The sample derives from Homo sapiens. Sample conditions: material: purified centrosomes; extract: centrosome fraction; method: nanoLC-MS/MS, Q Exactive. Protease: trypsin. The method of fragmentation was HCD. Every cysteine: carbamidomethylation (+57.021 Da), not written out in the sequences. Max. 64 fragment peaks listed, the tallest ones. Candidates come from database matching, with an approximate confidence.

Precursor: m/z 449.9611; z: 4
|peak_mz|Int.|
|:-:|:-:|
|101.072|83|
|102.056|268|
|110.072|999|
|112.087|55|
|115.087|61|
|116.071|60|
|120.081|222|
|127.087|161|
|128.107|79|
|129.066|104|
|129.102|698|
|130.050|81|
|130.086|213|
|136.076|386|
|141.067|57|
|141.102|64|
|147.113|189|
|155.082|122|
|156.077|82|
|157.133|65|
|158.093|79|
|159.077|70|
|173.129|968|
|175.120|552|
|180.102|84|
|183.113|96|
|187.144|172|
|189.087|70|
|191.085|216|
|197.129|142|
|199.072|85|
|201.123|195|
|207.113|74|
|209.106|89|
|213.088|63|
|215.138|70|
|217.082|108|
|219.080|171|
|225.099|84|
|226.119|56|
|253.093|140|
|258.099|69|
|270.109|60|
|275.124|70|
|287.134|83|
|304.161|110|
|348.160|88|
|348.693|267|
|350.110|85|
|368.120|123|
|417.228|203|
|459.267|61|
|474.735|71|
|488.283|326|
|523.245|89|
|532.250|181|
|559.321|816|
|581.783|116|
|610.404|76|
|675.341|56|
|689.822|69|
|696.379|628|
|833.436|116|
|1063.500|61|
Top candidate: SLM[Oxidation]ASEVDDHHAAIER (0.99)
Mods: oxidation on M3
Monoisotopic mass: 1795.8159 Da
Intensity explained: 67%
Cleavages seen: 12 of 15
Protein match: Ninein (NIN, Q8N4C6)
Organism: Homo sapiens
Peak annotations: 110.07: immonium H; 173.13: a2; 559.32: y5; 696.38: y6; 175.12: y1; 488.28: y4; 102.06: immonium E; 348.69: y6 2+; 191.09: int. M[Oxidation]A-CO; 417.23: y7 2+; 201.12: b2; 532.25: y9 2+; 219.08: int. M[Oxidation]A; 253.09: int. DH; 368.12: int. DDH; 581.78: y10 2+; 833.44: y7; 304.16: y2; 217.08: int. SE; 183.11: b2-H2O; 209.11: int. HA; 523.25: y9-H2O 2+; 348.16: b3; 199.07: int. SE-H2O; 225.10: int. DH-CO; 287.13: y2-NH3; 158.09: y1-NH3; 474.74: y8 2+; 159.08: int. AS; 189.09: int. SE-CO; 275.12: int. HH; 689.82: y12 2+; 1063.50: y9; 141.07: int. AS-H2O; 112.09: immonium R-NH3